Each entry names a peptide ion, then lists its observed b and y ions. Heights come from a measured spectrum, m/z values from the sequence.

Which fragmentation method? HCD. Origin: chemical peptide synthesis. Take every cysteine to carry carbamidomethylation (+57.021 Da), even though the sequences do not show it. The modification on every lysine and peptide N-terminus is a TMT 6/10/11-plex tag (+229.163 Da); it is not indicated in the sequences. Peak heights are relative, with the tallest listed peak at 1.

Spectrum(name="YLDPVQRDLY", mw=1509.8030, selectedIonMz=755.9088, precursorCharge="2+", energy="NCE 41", mz=[182.08, 295.17, 393.23, 506.32, 566.29, 608.83, 621.34, 665.37, 694.35, 718.40, 793.42, 817.47, 890.47, 945.52, 1118.58], intensity=[0.030, 0.010, 0.290, 0.170, 0.040, 0.040, 0.980, 0.020, 0.040, 0.100, 0.020, 0.110, 1.000, 0.020, 0.020], annotation=["y1", "y2", "b1", "b2", "y4", "b8^2", "b3", "b9^2", "y5", "b4", "y6", "b5", "y7", "b6", "y9"])

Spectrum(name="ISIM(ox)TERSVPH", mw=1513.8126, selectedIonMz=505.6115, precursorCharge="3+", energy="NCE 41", mz=[156.08, 253.13, 343.25, 352.20, 362.69, 413.21, 430.29, 538.80, 543.37, 582.32, 595.33, 631.85, 690.41, 724.37, 791.45, 825.42, 920.50, 1076.60], intensity=[1.000, 0.470, 0.300, 0.010, 0.090, 0.010, 0.730, 0.380, 0.520, 0.340, 0.040, 0.070, 0.040, 0.040, 0.020, 0.060, 0.030, 0.010], annotation=["y1", "y2", "b1", "y3", "y6^2", "y7^2", "b2", "b7^2", "b3", "b8^2", "y5", "b9^2", "b4", "y6", "b5", "y7", "b6", "b7"])

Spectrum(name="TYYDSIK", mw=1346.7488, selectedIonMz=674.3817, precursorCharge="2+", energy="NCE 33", mz=[331.22, 376.28, 489.36, 494.28, 576.39, 657.34, 691.42, 772.37, 854.48, 859.40, 972.49, 1017.55], intensity=[0.380, 0.460, 0.090, 0.230, 1.000, 0.150, 0.220, 0.710, 0.200, 0.120, 0.090, 0.180], annotation=["b1", "y1", "y2", "b2", "y3", "b3", "y4", "b4", "y5", "b5", "b6", "y6"])

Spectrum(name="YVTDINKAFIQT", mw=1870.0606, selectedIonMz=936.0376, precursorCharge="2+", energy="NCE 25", mz=[393.23, 492.30, 646.88, 682.40, 708.38, 755.94, 812.48, 876.51, 1163.70, 1379.77], intensity=[0.273, 0.545, 0.091, 0.182, 0.273, 0.455, 0.909, 1.000, 0.182, 0.182], annotation=["b1", "b2", "b7^2", "b8^2", "b4", "b9^2", "b10^2", "b11^2", "y8", "y10"])

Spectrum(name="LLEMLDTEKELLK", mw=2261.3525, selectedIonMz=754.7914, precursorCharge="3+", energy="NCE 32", mz=[343.25, 376.28, 456.34, 489.36, 544.88, 585.38, 602.44, 609.40, 659.92, 716.42, 717.43, 731.49], intensity=[0.960, 0.680, 0.420, 0.350, 0.380, 0.600, 0.300, 0.090, 1.000, 0.300, 0.250, 0.200], annotation=["b1", "y1", "b2", "y2", "y5^2", "b3", "y3", "y6^2", "y7^2", "b4", "y8^2", "y4"])

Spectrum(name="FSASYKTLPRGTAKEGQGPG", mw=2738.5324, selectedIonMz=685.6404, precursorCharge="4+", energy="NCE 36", mz=[173.09, 230.11, 377.24, 464.27, 535.31, 537.32, 571.83, 622.36, 678.90, 692.38, 727.43, 775.79, 788.44, 794.80, 799.45, 837.48, 856.49, 1130.60], intensity=[1.000, 0.714, 0.286, 0.143, 0.143, 0.286, 0.428, 0.714, 0.714, 0.286, 0.143, 0.143, 0.428, 0.143, 0.143, 0.571, 0.857, 0.143], annotation=["y2", "y3", "b1", "b2", "b3", "b10^3", "b6^2", "b7^2", "b8^2", "y12^2", "b9^2", "b15^3", "y19^3", "b16^3", "y14^2", "b17^3", "b18^3", "y10"])

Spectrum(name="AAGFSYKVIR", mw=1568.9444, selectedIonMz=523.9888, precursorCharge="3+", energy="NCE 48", mz=[175.12, 288.20, 301.21, 372.24, 372.77, 387.27, 429.27, 454.30, 576.33, 592.35, 599.86, 635.38, 641.88, 663.37, 826.43, 907.59, 994.62, 1198.71], intensity=[1.000, 0.130, 0.400, 0.270, 0.030, 0.120, 0.670, 0.030, 0.390, 0.330, 0.040, 0.170, 0.040, 0.320, 0.110, 0.030, 0.040, 0.040], annotation=["y1", "y2", "b1", "b2", "y4^2", "y3", "b3", "y5^2", "b4", "b7^2", "y8^2", "y9^2", "b8^2", "b5", "b6", "y5", "y6", "y8"])

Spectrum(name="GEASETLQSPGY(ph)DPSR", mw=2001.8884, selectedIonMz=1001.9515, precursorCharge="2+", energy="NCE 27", mz=[175.12, 287.19, 359.20, 416.23, 474.23, 487.27, 574.30, 703.35, 774.28, 804.39, 871.33, 917.48, 958.37, 1045.54, 1132.57, 1199.51, 1300.56, 1516.63, 1529.67, 1587.67, 1644.70, 1828.78], intensity=[0.050, 0.010, 1.000, 0.070, 0.040, 0.060, 0.020, 0.080, 0.020, 0.050, 0.160, 0.080, 0.150, 0.150, 0.150, 0.020, 0.030, 0.030, 0.020, 0.020, 0.260, 0.010], annotation=["y1", "b1", "y3", "b2", "y4", "b3", "b4", "b5", "y6", "b6", "y7", "b7", "y8", "b8", "b9", "y10", "y11", "y13", "b12", "y14", "b13", "b15"])

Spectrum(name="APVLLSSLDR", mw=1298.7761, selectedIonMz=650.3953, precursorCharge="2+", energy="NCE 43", mz=[175.12, 290.15, 301.21, 398.26, 403.23, 490.26, 497.33, 577.29, 610.41, 690.38, 723.50, 803.46, 810.53, 897.56, 902.53, 999.58, 1125.67], intensity=[1.000, 0.060, 0.780, 0.070, 0.030, 0.050, 0.270, 0.080, 0.330, 0.070, 0.080, 0.070, 0.040, 0.020, 0.040, 0.310, 0.050], annotation=["y1", "y2", "b1", "b2", "y3", "y4", "b3", "y5", "b4", "y6", "b5", "y7", "b6", "b7", "y8", "y9", "b9"])

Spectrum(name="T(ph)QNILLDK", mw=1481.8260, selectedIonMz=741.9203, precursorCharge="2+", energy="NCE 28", mz=[376.28, 411.18, 491.30, 539.24, 604.39, 653.29, 717.47, 766.37, 830.55, 879.45, 944.60, 992.54, 1072.66, 1107.56], intensity=[1.000, 0.410, 0.230, 0.040, 0.220, 0.090, 0.360, 0.150, 0.100, 0.090, 0.110, 0.050, 0.190, 0.170], annotation=["y1", "b1", "y2", "b2", "y3", "b3", "y4", "b4", "y5", "b5", "y6", "b6", "y7", "b7"])

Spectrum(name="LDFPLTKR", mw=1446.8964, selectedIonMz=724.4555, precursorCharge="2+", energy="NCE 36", mz=[175.12, 343.25, 422.28, 458.28, 495.82, 532.38, 553.33, 605.35, 633.42, 637.40, 746.51, 815.49, 843.56, 916.53, 990.63, 1105.66], intensity=[0.270, 0.220, 0.070, 1.000, 0.760, 0.030, 0.030, 0.200, 0.040, 0.100, 0.030, 0.060, 0.320, 0.030, 0.710, 0.230], annotation=["y1", "b1", "y5^2", "b2", "y6^2", "y2", "y7^2", "b3", "y3", "b7^2", "y4", "b5", "y5", "b6", "y6", "y7"])